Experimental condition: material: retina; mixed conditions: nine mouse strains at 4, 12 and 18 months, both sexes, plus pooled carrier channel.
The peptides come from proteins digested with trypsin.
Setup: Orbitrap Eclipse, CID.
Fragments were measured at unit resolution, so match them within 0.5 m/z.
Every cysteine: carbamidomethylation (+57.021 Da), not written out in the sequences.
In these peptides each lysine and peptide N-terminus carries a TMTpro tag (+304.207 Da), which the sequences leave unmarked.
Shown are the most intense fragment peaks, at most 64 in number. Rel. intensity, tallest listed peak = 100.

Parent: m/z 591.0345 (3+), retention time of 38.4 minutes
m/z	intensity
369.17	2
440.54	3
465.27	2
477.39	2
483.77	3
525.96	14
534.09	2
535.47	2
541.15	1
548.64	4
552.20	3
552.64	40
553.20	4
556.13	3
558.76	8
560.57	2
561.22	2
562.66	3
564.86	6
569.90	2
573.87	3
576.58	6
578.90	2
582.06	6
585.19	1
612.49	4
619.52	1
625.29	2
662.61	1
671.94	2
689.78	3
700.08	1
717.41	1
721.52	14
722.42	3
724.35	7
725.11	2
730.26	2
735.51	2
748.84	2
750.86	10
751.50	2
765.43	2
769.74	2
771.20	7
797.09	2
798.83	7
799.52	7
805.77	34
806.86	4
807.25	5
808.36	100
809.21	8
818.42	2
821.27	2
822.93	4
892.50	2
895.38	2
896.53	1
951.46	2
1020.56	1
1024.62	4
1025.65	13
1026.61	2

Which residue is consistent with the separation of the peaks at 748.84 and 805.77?
A gap of 56.93 fits glycine (G), residue mass 57.02.

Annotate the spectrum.
y5 (805.77), y5 13C (806.86), y2 (548.64), y4 (748.84)

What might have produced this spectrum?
{"KAASGEAKP": "98%"}

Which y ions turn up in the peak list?
y2, y4 and y5.

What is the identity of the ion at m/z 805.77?
The ion y5 gives the peak at m/z 805.77; it corresponds to the last 5 residues (GEAKP), charge 1+.

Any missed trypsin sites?
Count: 1. Location: after K1.